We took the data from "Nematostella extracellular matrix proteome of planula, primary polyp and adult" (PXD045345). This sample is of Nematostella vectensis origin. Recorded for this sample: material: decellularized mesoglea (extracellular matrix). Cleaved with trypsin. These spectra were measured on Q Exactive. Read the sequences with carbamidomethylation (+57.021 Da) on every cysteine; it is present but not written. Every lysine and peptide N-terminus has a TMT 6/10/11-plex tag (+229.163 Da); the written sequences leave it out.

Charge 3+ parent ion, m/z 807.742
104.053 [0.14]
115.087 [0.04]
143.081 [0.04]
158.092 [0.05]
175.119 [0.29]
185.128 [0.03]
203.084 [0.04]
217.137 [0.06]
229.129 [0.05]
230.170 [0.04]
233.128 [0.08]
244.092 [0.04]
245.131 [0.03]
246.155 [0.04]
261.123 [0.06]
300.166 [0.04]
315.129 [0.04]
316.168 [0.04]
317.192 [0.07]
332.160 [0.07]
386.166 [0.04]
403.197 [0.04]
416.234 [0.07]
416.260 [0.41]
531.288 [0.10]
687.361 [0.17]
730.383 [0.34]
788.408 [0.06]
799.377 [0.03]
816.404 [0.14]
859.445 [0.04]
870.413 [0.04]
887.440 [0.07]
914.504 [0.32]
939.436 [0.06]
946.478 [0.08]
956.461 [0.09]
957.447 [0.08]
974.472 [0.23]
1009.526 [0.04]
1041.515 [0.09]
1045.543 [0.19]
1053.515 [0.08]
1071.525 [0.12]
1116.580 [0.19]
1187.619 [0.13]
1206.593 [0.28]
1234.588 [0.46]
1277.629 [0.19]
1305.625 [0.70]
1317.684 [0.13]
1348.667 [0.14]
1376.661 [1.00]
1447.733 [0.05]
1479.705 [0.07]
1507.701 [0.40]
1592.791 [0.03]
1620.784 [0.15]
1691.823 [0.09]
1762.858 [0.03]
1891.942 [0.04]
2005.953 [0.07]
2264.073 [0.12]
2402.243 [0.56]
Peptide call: ADRDEASPYAAMLAAQDVAAR (0.99)
Modified residues: only the fixed ones; Monoisotopic mass: 2420.1957 Da; Backbone bonds with an ion: 18 of 20; Source protein: 40S ribosomal protein S14 (NEMVEDRAFT_v1g165664, A7S2J5); Measured neutral mass: 2420.204 Da; Order not fixed by the main ion series: A1-D2, R3-D4
Fragment ions:
ion	m/z
y(1)	175.119
y(2)	246.155
y(3)	317.192
y(4)	416.260
y(5)	531.288
y(7)	730.383
y(9)	914.504
y(10)	1045.543
y(11)	1116.580
y(12)	1187.619
y(14)	1447.733
b(2)	416.234
b(4)	687.361
b(5)	816.404
b(6)	887.440
b(7)	974.472
b(8)	1071.525
b(9)	1234.588
b(10)	1305.625
b(11)	1376.661
b(12)	1507.701
b(13)	1620.784
b(14)	1691.823
b(15)	1762.858
b(17)	2005.953
y(1)-NH3	158.092
y(2)-NH3	229.129
y(3)-NH3	300.166
b(5)-NH3	799.377
b(6)-NH3	870.413
b(7)-H2O	956.461
b(7)-NH3	957.447
b(8)-H2O	1053.515
a(5)	788.408
a(6)	859.445
a(7)	946.478
a(9)	1206.593
a(10)	1277.629
a(11)	1348.667
a(12)	1479.705
a(13)	1592.791
int. AA-CO	115.087
int. AA	143.081
int. LA	185.128
int. AM	203.084
int. ML-CO	217.137
int. PY-CO	233.128
int. QD	244.092
int. ML	245.131
int. PY	261.123
int. AQD	315.129
int. AML	316.168
int. PYA	332.160
int. AAQD	386.166
int. PYAA	403.197
Imm-M	104.053
intact tag	230.170